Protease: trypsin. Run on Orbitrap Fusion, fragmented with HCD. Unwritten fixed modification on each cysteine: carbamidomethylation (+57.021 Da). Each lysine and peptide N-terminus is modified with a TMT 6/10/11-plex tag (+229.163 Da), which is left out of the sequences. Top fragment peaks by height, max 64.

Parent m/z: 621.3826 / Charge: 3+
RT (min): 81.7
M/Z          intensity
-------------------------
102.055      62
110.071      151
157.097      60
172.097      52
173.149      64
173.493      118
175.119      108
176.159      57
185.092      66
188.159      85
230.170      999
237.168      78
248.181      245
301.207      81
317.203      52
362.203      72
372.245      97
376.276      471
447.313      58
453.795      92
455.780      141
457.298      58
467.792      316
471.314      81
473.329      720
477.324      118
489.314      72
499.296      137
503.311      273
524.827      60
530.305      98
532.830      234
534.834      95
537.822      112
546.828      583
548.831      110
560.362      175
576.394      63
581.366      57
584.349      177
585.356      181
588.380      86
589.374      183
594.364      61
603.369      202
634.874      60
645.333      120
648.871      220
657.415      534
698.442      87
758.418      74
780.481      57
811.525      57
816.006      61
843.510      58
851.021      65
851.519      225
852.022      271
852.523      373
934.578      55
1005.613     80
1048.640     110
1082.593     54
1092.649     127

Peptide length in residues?
11 residues long.

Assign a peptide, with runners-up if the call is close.
FKAEASLPSPK
Probability correct: 99%

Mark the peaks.
102.055 imm E
230.170 cleaved tag
237.168 y2++
376.276 y1
455.780 y7-H2O++
467.792 b4++
473.329 y2
503.311 b5++
537.822 b6-H2O++
546.828 b6++
560.362 y3
594.364 b7-H2O++
603.369 b7++
657.415 y4
934.578 b4
1005.613 b5
1092.649 b6

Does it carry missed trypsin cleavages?
The peptide has 1, after K2.

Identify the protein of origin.
AHNAK nucleoprotein (AHNAK, A0ABB5UP96), residues 5342 to 5352; number of other genes with the same peptide: 15.